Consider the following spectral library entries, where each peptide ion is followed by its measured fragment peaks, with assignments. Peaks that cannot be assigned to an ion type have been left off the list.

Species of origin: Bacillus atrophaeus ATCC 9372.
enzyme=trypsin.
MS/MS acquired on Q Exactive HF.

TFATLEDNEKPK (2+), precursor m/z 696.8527
* 120.081 (I=72) immonium F
* 129.102 (I=158) y1-H2O
* 147.112 (I=54) y1
* 173.092 (I=57) AT internal
* 187.143 (I=41) TL-CO internal
* 215.138 (I=38) TL internal
* 221.128 (I=1000) a2
* 244.165 (I=231) y2
* 249.123 (I=545) b2
* 320.161 (I=176) b3
* 372.259 (I=80) y3
* 403.195 (I=85) b4-H2O
* 421.206 (I=78) b4
* 537.272 (I=76) y9²⁺
* 572.793 (I=178) y10²⁺
* 615.344 (I=88) y5
* 645.321 (I=48) b6-H2O
* 646.324 (I=73) y11²⁺
* 688.339 (I=42) parent-NH3²⁺
* 730.375 (I=147) y6
* 859.411 (I=286) y7
* 972.498 (I=222) y8
* 1073.547 (I=269) y9
* 1144.586 (I=381) y10
ID confidence: very high

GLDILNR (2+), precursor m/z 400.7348
* 86.097 (I=735) immonium L/I
* 143.118 (I=1000) a2
* 171.113 (I=271) b2
* 175.119 (I=312) y1
* 272.136 (I=61) y2-NH3
* 286.138 (I=180) b3
* 515.328 (I=235) y4
* 630.355 (I=260) y5
ID confidence: high